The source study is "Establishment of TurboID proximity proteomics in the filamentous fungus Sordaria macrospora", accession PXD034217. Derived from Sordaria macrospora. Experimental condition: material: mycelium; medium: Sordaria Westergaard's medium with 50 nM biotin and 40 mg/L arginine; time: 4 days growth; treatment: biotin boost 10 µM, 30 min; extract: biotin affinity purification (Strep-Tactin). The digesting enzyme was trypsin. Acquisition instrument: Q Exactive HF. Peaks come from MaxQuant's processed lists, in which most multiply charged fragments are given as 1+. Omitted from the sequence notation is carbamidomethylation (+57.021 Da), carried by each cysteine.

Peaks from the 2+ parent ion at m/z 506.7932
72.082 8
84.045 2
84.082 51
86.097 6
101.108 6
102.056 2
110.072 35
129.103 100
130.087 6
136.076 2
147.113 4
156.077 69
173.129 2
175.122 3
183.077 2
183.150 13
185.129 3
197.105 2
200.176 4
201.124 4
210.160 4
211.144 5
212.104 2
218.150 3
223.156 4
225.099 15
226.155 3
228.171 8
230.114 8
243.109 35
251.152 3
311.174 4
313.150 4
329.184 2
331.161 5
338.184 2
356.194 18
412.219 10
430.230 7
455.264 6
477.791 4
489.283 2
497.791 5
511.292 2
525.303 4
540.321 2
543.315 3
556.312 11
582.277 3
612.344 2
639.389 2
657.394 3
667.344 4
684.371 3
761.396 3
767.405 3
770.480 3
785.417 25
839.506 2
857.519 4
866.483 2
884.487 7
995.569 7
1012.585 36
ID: KVTQTVLSH - 99%
PTMs: none; Formula: C44H77N13O14; Mass error: +0.5 ppm; Intensity explained: 69%; Cleavages seen: 8 of 8; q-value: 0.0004; Protein: Biotin carboxylase (SMACR_09567, A0A8S8ZG96); Protein positions: 958-966; Species: Sordaria macrospora; Peptide ends: one end was not made by the enzyme; Order taken from the database: none
Labelled peaks:
mz,ion
72.082,imm. V
84.045,imm. Q-NH3
84.082,imm. K-NH3
86.097,imm. L/I
101.108,a_1
110.072,imm. H
156.077,y_1
173.129,internal VT-CO
200.176,a_2
201.124,internal VT
210.160,b_2-H2O
211.144,b_2-NH3
212.104,internal TQ-H2O
225.099,y_2-H2O
228.171,b_2
230.114,internal TQ
243.109,y_2
311.174,internal VTQ-H2O
313.150,internal TQT-H2O
329.184,internal VTQ
331.161,internal TQT
338.184,y_3-H2O
356.194,y_3
430.230,internal VTQT
455.264,y_4
497.791,prec-H2O++
540.321,b_5-H2O
556.312,y_5
639.389,b_6-H2O
657.394,b_6
667.344,y_6-NH3
684.371,y_6
767.405,y_7-H2O
770.480,b_7
785.417,y_7
839.506,b_8-H2O
857.519,b_8
866.483,y_8-H2O
884.487,y_8
1012.585,prec